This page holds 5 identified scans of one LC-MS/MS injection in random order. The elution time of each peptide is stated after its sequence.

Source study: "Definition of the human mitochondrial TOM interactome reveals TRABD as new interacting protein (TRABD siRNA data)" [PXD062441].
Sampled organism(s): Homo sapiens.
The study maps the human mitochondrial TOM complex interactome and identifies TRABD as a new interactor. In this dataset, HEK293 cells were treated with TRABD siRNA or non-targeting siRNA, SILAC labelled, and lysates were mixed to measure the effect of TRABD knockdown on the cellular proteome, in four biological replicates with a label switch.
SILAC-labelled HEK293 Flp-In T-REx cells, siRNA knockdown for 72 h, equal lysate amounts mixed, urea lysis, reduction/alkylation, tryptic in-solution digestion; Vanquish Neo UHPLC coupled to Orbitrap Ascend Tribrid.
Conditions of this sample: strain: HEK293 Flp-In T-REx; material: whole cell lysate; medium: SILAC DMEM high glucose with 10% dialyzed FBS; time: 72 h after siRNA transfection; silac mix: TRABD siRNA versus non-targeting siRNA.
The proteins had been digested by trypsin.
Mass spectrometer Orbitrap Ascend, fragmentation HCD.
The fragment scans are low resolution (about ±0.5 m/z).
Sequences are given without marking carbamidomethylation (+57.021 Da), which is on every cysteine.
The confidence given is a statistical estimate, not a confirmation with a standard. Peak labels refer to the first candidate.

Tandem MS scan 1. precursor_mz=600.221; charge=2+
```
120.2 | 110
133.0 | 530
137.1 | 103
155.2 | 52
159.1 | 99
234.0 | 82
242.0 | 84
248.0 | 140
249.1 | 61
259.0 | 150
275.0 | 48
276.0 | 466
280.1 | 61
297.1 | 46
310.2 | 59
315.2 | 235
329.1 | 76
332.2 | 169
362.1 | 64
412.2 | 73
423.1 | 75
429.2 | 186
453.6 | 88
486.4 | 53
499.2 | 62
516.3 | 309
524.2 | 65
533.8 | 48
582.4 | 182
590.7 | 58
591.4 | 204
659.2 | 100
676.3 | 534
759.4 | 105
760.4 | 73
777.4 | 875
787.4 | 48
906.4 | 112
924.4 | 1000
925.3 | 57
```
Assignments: 120.2 imm(F); 137.1 y1-H2O+; 155.2 y1+; 248.0 a2+; 259.0 b2-NH3+ or y4++; 276.0 b2+; 297.1 y2-H2O+; 315.2 y2+; 412.2 y3-NH3+; 423.1 b3+; 429.2 y3+; 499.2 y4-NH3+; 516.3 y4+; 524.2 b4+; 533.8 y8-H2O++; 591.4 precursor-H2O++; 659.2 y5-NH3+; 676.3 y5+; 759.4 y6-H2O+; 777.4 y6+; 906.4 y7-H2O+; 924.4 y7+; 925.3 y7+ isotope
Best match: DCFTCSNCK(+8) (firm, 99%)
Elution time: 16.7 minutes

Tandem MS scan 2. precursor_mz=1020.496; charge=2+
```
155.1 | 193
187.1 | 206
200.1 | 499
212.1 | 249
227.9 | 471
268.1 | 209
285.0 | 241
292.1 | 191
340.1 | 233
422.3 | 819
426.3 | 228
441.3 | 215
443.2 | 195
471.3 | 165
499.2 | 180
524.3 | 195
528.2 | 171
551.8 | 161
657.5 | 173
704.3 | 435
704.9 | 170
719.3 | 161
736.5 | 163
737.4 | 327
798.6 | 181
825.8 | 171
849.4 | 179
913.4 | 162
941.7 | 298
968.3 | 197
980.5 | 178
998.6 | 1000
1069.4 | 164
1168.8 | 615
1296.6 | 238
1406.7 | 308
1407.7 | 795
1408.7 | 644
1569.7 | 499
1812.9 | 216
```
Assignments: 155.1 y1+; 200.1 a2+; 227.9 b2+; 268.1 b3-NH3+ or y2+; 285.0 b3+; 422.3 y4+; 443.2 a4+; 471.3 b4+; 528.2 b5+; 719.3 y7-H2O+; 737.4 y7+; 941.7 y9+; 980.5 y10-H2O+; 998.6 y10+; 1168.8 y12+; 1296.6 y13+; 1569.7 y16+; 1812.9 y18+
Best match: NIGWGTDQGIGGFGEEPGIK(+8) (firm, 99%)
Elution time: 61.4 minutes

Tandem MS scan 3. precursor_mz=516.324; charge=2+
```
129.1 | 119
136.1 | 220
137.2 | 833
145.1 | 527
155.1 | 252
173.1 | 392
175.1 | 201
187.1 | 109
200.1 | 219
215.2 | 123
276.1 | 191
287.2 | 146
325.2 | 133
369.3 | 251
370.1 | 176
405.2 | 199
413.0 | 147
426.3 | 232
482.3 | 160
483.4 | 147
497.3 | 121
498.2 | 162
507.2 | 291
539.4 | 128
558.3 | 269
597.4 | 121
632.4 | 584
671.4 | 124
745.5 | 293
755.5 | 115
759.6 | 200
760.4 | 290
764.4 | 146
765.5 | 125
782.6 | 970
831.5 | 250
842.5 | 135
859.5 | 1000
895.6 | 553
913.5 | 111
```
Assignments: 137.2 y1-H2O+; 155.1 y1+; 325.2 y3+; 426.3 y4+; 507.2 precursor-H2O++; 539.4 y5+; 764.4 b7+; 782.6 y7+; 859.5 b8-H2O+; 895.6 y8+
Best match: K(+8)INELTGIK(+8) (firm, 99%)
Elution time: 27.8 minutes

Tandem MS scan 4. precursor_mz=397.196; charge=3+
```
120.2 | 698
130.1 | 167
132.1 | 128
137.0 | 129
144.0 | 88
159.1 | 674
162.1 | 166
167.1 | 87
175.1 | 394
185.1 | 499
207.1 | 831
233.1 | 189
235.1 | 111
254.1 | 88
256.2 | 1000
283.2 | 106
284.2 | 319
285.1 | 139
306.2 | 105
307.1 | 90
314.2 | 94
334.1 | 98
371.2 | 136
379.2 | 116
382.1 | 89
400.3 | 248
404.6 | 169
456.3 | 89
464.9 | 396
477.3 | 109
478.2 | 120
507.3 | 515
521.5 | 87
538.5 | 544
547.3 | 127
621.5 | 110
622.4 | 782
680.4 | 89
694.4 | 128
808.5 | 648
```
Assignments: 120.2 imm(F); 159.1 imm(W); 167.1 y1-H2O+; 185.1 y1+; 207.1 a2+; 235.1 b2+; 254.1 y4++; 256.2 y2+; 371.2 y3+; 382.1 b3+; 404.6 y6++; 478.2 y7++; 507.3 y4+; 622.4 y5+; 808.5 y6+
Best match: FSFWDK(+8)DAR(+10) (firm, 99%)
Elution time: 43.3 minutes

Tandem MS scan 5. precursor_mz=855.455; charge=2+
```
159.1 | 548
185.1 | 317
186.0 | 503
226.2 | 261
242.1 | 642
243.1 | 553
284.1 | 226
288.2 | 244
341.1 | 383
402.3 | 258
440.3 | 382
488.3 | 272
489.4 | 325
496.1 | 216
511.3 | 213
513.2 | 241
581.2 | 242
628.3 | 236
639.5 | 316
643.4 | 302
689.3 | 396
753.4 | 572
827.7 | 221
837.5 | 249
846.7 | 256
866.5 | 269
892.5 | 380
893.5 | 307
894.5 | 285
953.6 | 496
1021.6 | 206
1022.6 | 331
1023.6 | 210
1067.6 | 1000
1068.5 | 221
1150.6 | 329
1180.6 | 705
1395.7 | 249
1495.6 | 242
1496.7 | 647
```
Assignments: 242.1 y2+; 288.2 b2+; 341.1 y3+; 402.3 b3+; 440.3 y4+; 511.3 y5+; 513.2 b4-NH3+; 639.5 y6+; 643.4 b5+; 753.4 y7+; 846.7 precursor-H2O++; 866.5 y8+; 953.6 y9+; 1067.6 y10+; 1068.5 y10+ isotope; 1180.6 y11+
Best match: WTNQLNSLNQAVVSK(+8) (firm, 99%)
Elution time: 50.7 minutes